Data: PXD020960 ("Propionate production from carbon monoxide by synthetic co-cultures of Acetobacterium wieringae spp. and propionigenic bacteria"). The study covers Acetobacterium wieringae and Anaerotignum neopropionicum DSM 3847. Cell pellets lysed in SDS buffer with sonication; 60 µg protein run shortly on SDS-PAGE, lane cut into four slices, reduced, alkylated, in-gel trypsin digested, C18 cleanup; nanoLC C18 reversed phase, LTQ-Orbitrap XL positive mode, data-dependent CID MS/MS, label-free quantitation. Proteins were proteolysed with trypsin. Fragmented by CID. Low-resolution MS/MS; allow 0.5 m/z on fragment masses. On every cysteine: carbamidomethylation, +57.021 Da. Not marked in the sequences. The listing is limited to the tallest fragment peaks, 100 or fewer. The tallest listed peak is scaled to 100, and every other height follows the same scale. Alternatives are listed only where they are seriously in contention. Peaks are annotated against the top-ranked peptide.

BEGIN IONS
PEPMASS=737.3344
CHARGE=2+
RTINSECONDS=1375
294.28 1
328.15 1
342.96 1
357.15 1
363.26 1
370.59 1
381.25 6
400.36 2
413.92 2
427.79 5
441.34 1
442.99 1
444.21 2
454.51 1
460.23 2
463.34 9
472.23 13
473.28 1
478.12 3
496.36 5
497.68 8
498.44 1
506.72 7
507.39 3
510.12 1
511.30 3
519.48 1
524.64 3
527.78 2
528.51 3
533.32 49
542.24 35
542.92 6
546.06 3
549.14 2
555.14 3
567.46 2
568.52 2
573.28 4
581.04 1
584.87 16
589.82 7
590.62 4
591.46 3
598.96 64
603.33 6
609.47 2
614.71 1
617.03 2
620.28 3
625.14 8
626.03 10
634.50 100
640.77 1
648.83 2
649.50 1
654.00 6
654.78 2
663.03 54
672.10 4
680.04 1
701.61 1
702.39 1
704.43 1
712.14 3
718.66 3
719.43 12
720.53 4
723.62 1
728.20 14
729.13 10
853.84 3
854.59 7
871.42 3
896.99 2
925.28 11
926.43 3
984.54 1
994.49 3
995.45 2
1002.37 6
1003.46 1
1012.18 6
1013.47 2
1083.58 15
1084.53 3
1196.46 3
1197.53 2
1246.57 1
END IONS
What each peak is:
549.14  y6
620.28  y7 +A
871.42  y9 +HN
1002.37  y10 +M
472.23  b4
603.33  b5 +M
925.28  b8 +HNA
463.34  b8²⁺
1083.58  b10 +SA
542.24  b10²⁺
1196.46  b11 +L
598.96  b11²⁺
634.50  b12²⁺ +A
663.03  b13²⁺ +G
994.49  b9-H2O
533.32  b10-H2O²⁺
728.20  precursor-H2O²⁺
473.28  b4 M+1
926.43  b8 M+1
1003.46  y10 M+1
1084.53  b10 M+1
1197.53  b11 M+1
Possible peptides: {"AREDMHNASALAGM": 0.99}
Molecular formula: C58H96N20O21S2; Error: +2.9 ppm; Matched intensity: 65%; Bonds covered: 8 of 13; Protein match: Iron-containing alcohol dehydrogenase (FXB42_01820, A0A5D0WWM4); Neutral mass: 1472.654 Da; Termini: one end was not made by the enzyme